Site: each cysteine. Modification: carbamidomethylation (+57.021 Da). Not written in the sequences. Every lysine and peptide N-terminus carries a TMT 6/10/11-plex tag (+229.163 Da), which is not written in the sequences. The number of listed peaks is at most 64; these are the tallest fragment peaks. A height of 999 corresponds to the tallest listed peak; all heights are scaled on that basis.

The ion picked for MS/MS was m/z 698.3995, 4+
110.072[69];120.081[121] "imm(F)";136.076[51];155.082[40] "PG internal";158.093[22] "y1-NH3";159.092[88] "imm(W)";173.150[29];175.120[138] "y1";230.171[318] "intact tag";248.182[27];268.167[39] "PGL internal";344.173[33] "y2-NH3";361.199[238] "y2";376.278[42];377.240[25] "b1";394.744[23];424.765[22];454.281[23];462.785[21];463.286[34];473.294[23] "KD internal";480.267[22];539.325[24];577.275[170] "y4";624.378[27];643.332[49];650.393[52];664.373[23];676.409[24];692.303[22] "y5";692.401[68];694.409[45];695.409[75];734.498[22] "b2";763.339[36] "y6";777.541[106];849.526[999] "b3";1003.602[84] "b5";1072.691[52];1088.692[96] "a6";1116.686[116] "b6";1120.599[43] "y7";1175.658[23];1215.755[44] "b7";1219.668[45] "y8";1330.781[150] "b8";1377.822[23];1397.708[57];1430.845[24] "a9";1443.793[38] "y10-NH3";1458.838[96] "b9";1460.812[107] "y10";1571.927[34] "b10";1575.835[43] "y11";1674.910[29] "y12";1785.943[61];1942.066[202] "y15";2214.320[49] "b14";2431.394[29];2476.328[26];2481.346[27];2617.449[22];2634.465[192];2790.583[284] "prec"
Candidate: FKDPGLVDQLVKADSEWR
ID confidence: 0.99
PTMs: only the fixed ones
Formula: C119[13C]12H207N28[15N]3O35
Calculated mass: 2789.5684 Da
Precursor mass error: +0.2 ppm
Bonds covered: 15 of 17
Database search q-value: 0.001
Organism: Homo sapiens
Observed mass: 2789.569 Da

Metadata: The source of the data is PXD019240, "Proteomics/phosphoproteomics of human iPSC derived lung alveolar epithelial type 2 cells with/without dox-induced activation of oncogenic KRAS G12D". The sample was sourced from Homo sapiens. Digested with trypsin. Data were collected on Q Exactive HF-X. Multiply charged fragments may be listed at their singly charged m/z, since the data were charge-deconvoluted.